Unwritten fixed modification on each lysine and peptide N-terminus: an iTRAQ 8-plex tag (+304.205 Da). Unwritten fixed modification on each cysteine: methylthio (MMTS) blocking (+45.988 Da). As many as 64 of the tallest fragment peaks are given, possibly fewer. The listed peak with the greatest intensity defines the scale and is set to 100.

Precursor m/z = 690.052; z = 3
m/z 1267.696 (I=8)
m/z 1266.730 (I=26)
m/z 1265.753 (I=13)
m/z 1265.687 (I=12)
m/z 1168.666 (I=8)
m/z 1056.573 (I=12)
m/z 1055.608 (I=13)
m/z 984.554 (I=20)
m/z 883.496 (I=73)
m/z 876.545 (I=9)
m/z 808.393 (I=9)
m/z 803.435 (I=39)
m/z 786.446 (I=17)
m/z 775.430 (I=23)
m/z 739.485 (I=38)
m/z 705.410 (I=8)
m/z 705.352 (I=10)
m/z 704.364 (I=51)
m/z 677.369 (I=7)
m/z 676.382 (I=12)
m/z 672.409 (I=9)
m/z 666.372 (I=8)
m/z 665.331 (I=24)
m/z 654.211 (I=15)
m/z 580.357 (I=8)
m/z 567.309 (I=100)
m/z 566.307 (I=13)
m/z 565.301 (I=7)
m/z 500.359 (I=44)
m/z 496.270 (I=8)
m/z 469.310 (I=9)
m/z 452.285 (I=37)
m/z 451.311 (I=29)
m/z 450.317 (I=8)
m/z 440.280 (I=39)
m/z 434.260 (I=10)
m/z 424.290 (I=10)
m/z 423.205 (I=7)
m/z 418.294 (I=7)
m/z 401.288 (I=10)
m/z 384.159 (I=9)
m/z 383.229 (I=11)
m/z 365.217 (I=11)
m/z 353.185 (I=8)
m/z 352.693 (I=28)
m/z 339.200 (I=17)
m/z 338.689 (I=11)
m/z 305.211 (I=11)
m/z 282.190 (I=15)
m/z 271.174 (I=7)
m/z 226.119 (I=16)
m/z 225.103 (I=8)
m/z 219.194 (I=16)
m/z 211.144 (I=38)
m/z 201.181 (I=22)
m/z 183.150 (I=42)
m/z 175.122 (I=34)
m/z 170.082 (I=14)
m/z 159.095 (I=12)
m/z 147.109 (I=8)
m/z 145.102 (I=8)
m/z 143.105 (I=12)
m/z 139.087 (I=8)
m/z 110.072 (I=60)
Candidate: FDHVPLATPNGDVLIR
Conf.: almost certain, 99%
Other candidates: none found
Theoretical neutral mass: 2067.1420 Da | Share of listed intensity explained: 54% | Cleavages seen: 12 of 15 | Protein: ATP-binding cassette sub-family D member 3 (ABCD3, P28288) | Protein's organism: Homo sapiens
Matched peaks: 175.12 y1+ | 401.29 y3+ | 500.36 y4+ | 672.41 y6+ | 786.45 y7+ | 883.50 y8+ | 984.55 y9+ | 1168.67 y11+ | 452.29 b1+ | 567.31 b2+ | 704.36 b3+ | 352.69 b3++ | 803.44 b4+ | 271.17 y2-NH3+ | 424.29 a1+ | 676.38 a3+ | 183.15 PL-CO internal | 211.14 PL internal | 383.23 PLAT internal | 110.07 imm H | 305.21 cleaved tag

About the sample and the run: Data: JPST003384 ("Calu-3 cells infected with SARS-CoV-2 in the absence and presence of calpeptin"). Source species: Homo sapiens. Experimental condition: strain: Calu-3; material: cells. The protein sample was treated with trypsin for digestion. What were the spectra measured on? TripleTOF 5600.